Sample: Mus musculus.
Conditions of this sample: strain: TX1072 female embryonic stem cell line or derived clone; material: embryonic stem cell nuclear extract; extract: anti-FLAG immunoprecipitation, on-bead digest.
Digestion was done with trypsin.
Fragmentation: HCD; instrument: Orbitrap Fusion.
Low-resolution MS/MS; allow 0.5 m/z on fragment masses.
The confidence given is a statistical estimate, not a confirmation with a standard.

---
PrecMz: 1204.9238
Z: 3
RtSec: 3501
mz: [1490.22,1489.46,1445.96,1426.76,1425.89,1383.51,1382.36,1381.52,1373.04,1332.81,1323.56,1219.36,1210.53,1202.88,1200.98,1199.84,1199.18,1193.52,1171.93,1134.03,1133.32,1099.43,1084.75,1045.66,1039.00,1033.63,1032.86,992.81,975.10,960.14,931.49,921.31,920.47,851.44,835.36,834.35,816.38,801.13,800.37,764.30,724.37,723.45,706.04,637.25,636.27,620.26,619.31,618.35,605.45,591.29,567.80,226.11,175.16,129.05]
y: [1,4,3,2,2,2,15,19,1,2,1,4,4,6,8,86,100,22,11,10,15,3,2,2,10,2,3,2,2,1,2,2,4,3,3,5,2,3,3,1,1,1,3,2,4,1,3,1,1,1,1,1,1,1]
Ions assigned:
619.31,b5-NH3
620.26,b5-NH3 iso1
636.27,b5
637.25,b5 iso1
801.13,y14++
851.44,b7
920.47,a8
1039.00,y29+++
1133.32,y31+++
1199.18,precursor-H2O+++
1381.52,y26++ or a13
1445.96,y27++
1489.46,y28++
Top candidate: QSPWHSQPAGVYASSSVQDFSRPPPQLLSTSN[+0.9840]R
ID confidence: 15%
Also possible: QSPWHSQPAGVYASSSVQDFSRPPPQ[+0.9840]LLSTSNR (10%); QSPWHSQPAGVYASSSVQDFSRPPPQLLSTSNR with an M+1 precursor (5%); something unlisted (70%)